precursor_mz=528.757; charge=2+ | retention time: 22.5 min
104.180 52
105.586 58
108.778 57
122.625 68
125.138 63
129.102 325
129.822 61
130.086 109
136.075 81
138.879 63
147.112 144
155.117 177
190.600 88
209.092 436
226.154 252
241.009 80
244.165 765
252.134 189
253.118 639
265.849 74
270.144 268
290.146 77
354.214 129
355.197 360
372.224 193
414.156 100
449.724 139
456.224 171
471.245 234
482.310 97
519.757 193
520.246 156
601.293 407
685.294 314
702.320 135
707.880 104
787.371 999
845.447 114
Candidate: (+26.02)-DKWNDQPK, probability 0.90
Theoretical neutral mass: 1055.5036 Da
Backbone bonds with an ion: 5 of 7
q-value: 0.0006
Protein match: Lipopolysaccharide biosynthesis protein (Fjoh_0352, A5FN30)
Taxon: Flavobacterium johnsoniae
Peak annotations:
| m/z | ion |
|---|---|
| 787.371 | y6 |
| 244.165 | y2 |
| 253.118 | b2-NH3 |
| 601.293 | y5 |
| 355.197 | y3-NH3 |
| 129.102 | y1-H2O |
| 685.294 | b5 |
| 270.144 | b2 |
| 226.154 | y2-H2O |
| 372.224 | y3 |
| 519.757 | prec-H2O++ |
| 252.134 | b2-H2O |
| 456.224 | b3 |
| 520.246 | prec-NH3++ |
| 147.112 | y1 |
| 449.724 | y7-NH3++ |
| 354.214 | y3-H2O |
| 130.086 | y1-NH3 |

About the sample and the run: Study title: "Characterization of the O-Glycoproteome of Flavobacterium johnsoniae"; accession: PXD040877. The sample originates from Flavobacterium johnsoniae UW101. Sample conditions: strain: UW101; extract: SDS-PAGE gel bands, trypsin digest. Protein cleavage by trypsin. The measurements were made on Orbitrap Fusion Lumos.